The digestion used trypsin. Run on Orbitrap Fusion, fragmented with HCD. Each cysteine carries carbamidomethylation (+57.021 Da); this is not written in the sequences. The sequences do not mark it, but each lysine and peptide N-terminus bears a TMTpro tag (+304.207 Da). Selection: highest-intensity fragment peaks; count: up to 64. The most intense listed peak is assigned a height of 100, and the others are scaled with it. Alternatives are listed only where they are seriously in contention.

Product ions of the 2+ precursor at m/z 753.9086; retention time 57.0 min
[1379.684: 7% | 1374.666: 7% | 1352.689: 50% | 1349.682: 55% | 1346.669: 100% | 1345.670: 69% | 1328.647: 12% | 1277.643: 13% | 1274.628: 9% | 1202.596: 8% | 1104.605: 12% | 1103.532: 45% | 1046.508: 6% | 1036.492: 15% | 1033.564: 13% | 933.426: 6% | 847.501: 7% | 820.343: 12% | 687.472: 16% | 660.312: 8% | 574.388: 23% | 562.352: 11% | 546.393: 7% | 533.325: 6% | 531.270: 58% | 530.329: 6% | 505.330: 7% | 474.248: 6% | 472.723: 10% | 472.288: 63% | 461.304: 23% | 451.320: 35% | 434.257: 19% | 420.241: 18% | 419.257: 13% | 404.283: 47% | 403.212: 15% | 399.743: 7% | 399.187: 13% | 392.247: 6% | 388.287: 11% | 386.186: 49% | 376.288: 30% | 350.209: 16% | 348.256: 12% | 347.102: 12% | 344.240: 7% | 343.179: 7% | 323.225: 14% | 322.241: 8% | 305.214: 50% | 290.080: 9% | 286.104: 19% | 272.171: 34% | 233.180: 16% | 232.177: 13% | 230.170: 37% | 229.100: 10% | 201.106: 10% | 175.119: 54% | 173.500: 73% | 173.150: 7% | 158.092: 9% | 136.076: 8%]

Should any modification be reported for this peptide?
None to report.

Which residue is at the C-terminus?
R (arginine).

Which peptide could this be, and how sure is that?
VGLICEGAPMR
How sure: 0.99

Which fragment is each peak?
y1 +R at 175.119 | y3 +PM at 403.212 | y4 +A at 474.248 | y5 +G at 531.270 | y6 +E at 660.312 | y7 +C at 820.343 | y8 +I at 933.426 | y9 +L at 1046.508 | y10 +G at 1103.532 | b1 +V at 404.283 | b2 +G at 461.304 | b3 +L at 574.388 | b4 +I at 687.472 | b5 +C at 847.501 | b7 +EG at 1033.564 | b8 +A at 1104.605 | y1-NH3 at 158.092 | y3-NH3 at 386.186 | a1 at 376.288 | a3 at 546.393 | int CEG at 347.102 | cleaved tag at 305.214

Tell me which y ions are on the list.
y1, y3, y4, y5, y6, y7, y8, y9 and y10.

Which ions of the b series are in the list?
b1, b2, b3, b4, b5, b7 and b8.

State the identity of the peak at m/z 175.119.
That's y1 at m/z 175.119, in other words the last residue (R), charge 1+.